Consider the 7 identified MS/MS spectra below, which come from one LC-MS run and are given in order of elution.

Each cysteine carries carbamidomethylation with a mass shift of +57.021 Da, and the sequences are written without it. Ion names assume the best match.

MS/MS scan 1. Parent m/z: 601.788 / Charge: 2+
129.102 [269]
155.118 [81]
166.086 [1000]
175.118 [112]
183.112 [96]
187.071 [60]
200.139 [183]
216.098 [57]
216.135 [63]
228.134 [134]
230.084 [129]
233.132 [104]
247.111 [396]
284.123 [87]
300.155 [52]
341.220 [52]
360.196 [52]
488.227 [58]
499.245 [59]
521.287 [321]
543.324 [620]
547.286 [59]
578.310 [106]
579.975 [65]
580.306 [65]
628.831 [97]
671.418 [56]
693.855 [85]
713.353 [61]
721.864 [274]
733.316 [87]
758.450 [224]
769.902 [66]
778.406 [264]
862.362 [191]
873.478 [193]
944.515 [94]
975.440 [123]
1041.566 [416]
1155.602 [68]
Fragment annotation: 175.118 = y1; 733.316 = y5; 862.362 = y6; 975.440 = y7; 488.227 = y7 2+; 228.134 = b2; 341.220 = b3; 200.139 = a2
Best candidate: NLIEFCHNR
Confidence: 0.90
Another precursor seems to contribute: VM[Oxidation]LGETNPADSKPGTIR [z=3] - 247.111 = b2; 360.196 = b3; 543.324 = y5; 671.418 = y6; 758.450 = y7; 873.478 = y8; 944.515 = y9; 1041.566 = y10

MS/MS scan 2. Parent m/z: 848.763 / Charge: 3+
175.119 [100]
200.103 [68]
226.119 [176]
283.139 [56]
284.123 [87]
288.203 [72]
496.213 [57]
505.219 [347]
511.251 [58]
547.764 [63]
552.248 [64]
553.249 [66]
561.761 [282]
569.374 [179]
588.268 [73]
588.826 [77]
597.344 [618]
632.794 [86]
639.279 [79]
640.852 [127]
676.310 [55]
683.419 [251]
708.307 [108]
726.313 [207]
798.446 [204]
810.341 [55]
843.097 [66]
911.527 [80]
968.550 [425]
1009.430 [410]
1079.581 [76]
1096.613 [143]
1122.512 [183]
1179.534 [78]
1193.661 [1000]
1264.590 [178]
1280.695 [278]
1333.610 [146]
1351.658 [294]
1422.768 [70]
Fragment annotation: 175.119 = y1; 288.203 = y2; 569.374 = y5; 683.419 = y6; 798.446 = y7; 911.527 = y8; 968.550 = y9; 1096.613 = y10; 1193.661 = y11; 1280.695 = y12; 640.852 = y12 2+; 1422.768 = y14; 200.103 = b2; 552.248 = b5; 639.279 = b6; 726.313 = b7; 1009.430 = b10; 505.219 = b10 2+; 1122.512 = b11; 561.761 = b11 2+; 1264.590 = b13; 632.794 = b13 2+; 676.310 = b14 2+; 1079.581 = y10-NH3; 588.826 = y11-NH3 2+; 708.307 = b7-H2O; 496.213 = b10-H2O 2+; 553.249 = b11-NH3 2+; 1333.610 = b14-H2O; 226.119 = internal PQ; 283.139 = internal PQG; 284.123 = internal PGE; 511.251 = internal PQGLD
Best candidate: AQSQHSSPGEIAASPQGLDNPALLR
Confidence: 0.99

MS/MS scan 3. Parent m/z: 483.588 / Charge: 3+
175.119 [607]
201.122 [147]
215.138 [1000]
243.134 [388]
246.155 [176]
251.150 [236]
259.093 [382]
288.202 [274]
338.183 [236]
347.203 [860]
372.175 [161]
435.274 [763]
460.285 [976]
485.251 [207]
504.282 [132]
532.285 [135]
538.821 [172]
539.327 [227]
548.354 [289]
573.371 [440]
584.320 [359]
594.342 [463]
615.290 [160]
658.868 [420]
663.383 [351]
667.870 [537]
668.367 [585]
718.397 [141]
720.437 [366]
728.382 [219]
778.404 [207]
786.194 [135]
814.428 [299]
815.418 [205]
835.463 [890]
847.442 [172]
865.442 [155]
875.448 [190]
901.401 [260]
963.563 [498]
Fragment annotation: 175.119 = y1; 288.202 = y2; 435.274 = y3; 548.354 = y4; 663.383 = y5; 778.404 = y6; 865.442 = y7; 251.150 = b2; 338.183 = b3; 485.251 = b4; 584.320 = b5; 901.401 = b8; 847.442 = y7-H2O
Best candidate: LHSFVSDDLFLR
Confidence: 0.99
Another precursor seems to contribute: IEEIKDFLLTAR [z=3] - 243.134 = b2; 246.155 = y2; 347.203 = y3; 372.175 = b3; 460.285 = y4; 573.371 = y5; 720.437 = y6; 728.382 = b6; 835.463 = y7; 875.448 = b7; 963.563 = y8

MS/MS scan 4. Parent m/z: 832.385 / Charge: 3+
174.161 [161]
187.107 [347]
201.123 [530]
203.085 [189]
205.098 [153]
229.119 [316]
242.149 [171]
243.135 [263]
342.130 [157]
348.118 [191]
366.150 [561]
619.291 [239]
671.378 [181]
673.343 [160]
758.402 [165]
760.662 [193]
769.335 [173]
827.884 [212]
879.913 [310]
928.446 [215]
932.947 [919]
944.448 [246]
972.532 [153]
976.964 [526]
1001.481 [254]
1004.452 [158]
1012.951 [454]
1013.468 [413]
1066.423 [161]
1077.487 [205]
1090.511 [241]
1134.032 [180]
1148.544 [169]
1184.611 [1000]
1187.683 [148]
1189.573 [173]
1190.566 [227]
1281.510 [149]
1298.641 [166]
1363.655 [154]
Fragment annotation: 827.884 = y13 2+; 932.947 = y15 2+; 1077.487 = y17 2+; 1134.032 = y18 2+; 229.119 = b2; 673.343 = y11-H2O 2+; 1004.452 = y16-NH3 2+; 201.123 = a2
Best candidate: EVLECPICMESFTEEQLRPK
Confidence: 0.90
Another precursor seems to contribute: AMYLPDTLSPADQLK [z=2] - 203.085 = b2; 366.150 = b3; 671.378 = y6; 758.402 = y7; 972.532 = y9; 1184.611 = y11

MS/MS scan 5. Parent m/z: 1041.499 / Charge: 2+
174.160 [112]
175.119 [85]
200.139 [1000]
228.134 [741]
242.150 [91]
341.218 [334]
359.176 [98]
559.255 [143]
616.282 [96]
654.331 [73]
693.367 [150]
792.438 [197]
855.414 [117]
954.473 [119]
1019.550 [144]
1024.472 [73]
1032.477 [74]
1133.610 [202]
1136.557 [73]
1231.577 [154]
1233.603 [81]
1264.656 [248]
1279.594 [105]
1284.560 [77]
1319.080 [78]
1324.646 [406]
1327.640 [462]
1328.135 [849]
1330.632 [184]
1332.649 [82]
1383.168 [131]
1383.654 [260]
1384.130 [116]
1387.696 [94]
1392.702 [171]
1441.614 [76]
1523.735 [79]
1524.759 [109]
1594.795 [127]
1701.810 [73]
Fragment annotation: 175.119 = y1; 693.367 = y6; 792.438 = y7; 1019.550 = y10; 1133.610 = y11; 1264.656 = y12; 1392.702 = y13; 1523.735 = y14; 1594.795 = y15; 228.134 = b2; 359.176 = b3; 559.255 = b5; 200.139 = a2; 1032.477 = parent-H2O 2+
Best candidate: NLMEAMQMNGAVVSNGFLR
Confidence: 0.99
Another precursor seems to contribute: NIIQPPSCVLHYYNVPLCVTEETFTK [z=3] - 341.218 = b3; 855.414 = y7; 954.473 = y8; 1324.646 = y11

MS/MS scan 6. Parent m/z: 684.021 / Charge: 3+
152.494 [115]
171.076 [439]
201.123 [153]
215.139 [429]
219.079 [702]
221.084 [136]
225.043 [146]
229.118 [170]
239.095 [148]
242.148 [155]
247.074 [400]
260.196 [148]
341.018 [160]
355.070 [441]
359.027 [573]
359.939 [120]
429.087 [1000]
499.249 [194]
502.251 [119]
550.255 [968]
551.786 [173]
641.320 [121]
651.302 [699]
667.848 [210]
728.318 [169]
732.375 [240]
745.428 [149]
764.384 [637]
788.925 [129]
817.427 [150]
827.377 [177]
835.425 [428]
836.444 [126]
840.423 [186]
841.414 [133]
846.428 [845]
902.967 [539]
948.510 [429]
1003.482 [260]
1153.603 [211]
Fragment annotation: 550.255 = y6; 651.302 = y7; 764.384 = y8; 835.425 = y9; 948.510 = y10; 499.249 = b5; 641.320 = b7; 840.423 = b9; 1003.482 = b10; 732.375 = y15-NH3 2+
Best candidate: ADLQAAAAQYVLALTGSSSGR
Confidence: 0.90

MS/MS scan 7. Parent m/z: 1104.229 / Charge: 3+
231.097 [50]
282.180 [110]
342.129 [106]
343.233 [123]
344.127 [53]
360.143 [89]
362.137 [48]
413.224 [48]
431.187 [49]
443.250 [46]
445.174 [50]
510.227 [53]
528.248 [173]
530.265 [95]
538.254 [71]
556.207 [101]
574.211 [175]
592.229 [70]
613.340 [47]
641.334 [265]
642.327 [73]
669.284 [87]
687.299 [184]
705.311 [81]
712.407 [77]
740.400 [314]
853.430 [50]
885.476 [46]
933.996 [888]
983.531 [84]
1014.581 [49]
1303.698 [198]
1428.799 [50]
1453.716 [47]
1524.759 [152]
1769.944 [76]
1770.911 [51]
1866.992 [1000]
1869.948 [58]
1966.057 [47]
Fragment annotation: 343.233 = y3; 1014.581 = y9; 1428.799 = y13; 1769.944 = y16; 885.476 = y16 2+; 1866.992 = y17; 933.996 = y17 2+; 1966.057 = y18; 983.531 = y18 2+; 1303.698 = y24 2+; 231.097 = b2; 360.143 = b3; 592.229 = b5; 705.311 = b6; 342.129 = b3-H2O; 574.211 = b5-H2O; 687.299 = b6-H2O; 1524.759 = b28-NH3 2+; 282.180 = internal PIA; 344.127 = internal TEM-H2O; 362.137 = internal TEM; 413.224 = internal PIAM; 528.248 = internal PIAMD; 641.334 = internal PIAMDL
Best candidate: ETEMTLPIAMDLVPPEDMALVKETELAPVK
Confidence: 0.90

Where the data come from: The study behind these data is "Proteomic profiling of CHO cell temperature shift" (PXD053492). Biological source: Cricetulus griseus. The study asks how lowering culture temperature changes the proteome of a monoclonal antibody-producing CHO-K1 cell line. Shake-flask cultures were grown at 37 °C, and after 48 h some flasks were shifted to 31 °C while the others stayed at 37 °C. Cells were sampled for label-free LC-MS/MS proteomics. Sample details: strain: CHO-K1 (monoclonal antibody producing); material: cells; medium: SFM-II; treatment: 37 °C (no shift). The protease used was trypsin. Instrument used: Orbitrap Eclipse. Fragmentation used: HCD.